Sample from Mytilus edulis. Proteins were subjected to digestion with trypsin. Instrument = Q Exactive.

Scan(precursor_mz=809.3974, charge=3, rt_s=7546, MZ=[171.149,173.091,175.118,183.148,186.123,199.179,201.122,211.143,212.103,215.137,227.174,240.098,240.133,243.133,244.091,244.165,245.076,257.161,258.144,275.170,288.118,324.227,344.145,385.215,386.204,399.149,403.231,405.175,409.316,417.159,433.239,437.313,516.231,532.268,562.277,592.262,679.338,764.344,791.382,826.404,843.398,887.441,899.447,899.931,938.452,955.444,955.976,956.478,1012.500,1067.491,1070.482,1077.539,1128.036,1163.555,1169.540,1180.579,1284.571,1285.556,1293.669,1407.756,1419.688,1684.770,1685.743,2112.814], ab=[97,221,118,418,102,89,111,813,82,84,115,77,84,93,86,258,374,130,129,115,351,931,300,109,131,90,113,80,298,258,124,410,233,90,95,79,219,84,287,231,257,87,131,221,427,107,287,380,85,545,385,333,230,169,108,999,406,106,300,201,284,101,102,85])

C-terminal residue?
Residue: lysine (K).

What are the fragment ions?
y2 = 275.170, y3 = 403.231, y4 = 532.268, y5 = 679.338, y6 = 826.404, y7 = 955.444, y8 = 1070.482, y9 = 1169.540, y10 = 1284.571, y14 = 1684.770, y15^2 = 899.447, y16^2 = 955.976, b2 = 173.091, b3 = 288.118, b4 = 417.159, b5 = 516.231, y2-H2O = 257.161, y2-NH3 = 258.144, y3-H2O = 385.215, y3-NH3 = 386.204, b4-H2O = 399.149, b19-H2O^2 = 1067.491, internal DEV = 344.145, internal FEQ = 405.175, y16^2+i = 956.478

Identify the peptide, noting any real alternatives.
TADEVLLSGQKDVDEFFEQQK [almost certain]
Likely interfering peptide: LPLIIEFTQESAQK (2+, m/z 808.95): b2 = 211.143, b3 = 324.227, y4 = 433.239, b4 = 437.313, y5 = 562.277, y7 = 791.382, y8 = 938.452, y10 = 1180.579, y11 = 1293.669